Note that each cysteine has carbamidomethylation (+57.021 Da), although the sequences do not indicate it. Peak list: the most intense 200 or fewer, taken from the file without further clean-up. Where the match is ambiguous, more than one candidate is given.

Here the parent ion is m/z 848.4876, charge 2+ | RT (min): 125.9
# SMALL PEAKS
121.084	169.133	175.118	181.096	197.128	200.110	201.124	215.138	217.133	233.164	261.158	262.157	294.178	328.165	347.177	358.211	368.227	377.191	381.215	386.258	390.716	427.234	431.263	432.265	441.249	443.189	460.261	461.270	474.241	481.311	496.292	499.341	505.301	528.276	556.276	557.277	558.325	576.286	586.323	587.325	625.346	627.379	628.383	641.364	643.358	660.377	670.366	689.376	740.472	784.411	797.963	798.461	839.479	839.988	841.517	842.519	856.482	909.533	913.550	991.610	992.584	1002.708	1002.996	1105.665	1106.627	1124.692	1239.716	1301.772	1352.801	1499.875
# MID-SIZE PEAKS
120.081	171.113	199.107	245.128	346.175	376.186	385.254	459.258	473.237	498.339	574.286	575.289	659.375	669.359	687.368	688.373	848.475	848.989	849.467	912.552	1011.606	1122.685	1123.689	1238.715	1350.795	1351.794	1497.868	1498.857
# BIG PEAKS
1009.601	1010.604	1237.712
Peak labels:
y1 +R 175.118
y3 +PL 385.254
y4 +L 498.339
y5 +E 627.379
y6 +L 740.472
y7 +T 841.517
y8 +A 912.552
y9 +P 1009.601
y9^2+ 505.301
y10 +L 1122.685
y11 +D 1237.712
y12 +L 1350.795
y13 +F 1497.868
y14^2+ +P 797.963
b2 +TP 199.107
b3 +F 346.175
b4 +L 459.258
b5 +D 574.286
b6 +L 687.368
y3-NH3 368.227
y4-NH3 481.311
y9-NH3 992.584
y10-NH3 1105.665
b2-H2O 181.096
b3-H2O 328.165
b4-H2O 441.249
b5-H2O 556.276
b6-H2O 669.359
a2 171.113
a4 431.263
a6 659.375
parent-H2O^2+ 839.479
TL-H2O internal 197.128
TL internal 215.138
PF-CO internal 217.133
FL-CO internal 233.164
PF internal 245.128
FL internal 261.158
PFL internal 358.211
FLD internal 376.186
PFLD internal 473.237
PFLDL internal 586.323
Imm-F 120.081
Imm-F M+1 121.084
b2 M+1 200.110
b3 M+1 347.177
FLD internal M+1 377.191
y3 M+1 386.258
a4 M+1 432.265
b4 M+1 460.261
PFLD internal M+1 474.241
y4 M+1 499.341
b5-H2O M+1 557.277
b5 M+1 575.289
PFLDL internal M+1 587.325
y5 M+1 628.383
a6 M+1 660.377
b6-H2O M+1 670.366
b6 M+1 688.373
b6 M+2 689.376
y14^2+ M+1 798.461
parent-H2O^2+ M+1 839.988
y7 M+1 842.519
y8 M+1 913.550
y9 M+1 1010.604
y9 M+2 1011.606
y10 M+1 1123.689
y10 M+2 1124.692
y11 M+1 1238.715
y11 M+2 1239.716
y12 M+1 1351.794
y12 M+2 1352.801
Match: TPFLDLPATLELPLR 0.99
PTMs: none; Chemical formula: C80H130N18O22; Monoisotopic mass: 1694.9607 Da; Precursor error: -0.0 ppm; Matched intensity: 90%; Cleavages seen: 13 of 14

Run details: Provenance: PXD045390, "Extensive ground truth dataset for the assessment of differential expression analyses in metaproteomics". Protease: trypsin. Instrument used: Orbitrap Exploris 480. Fragmentation used: HCD.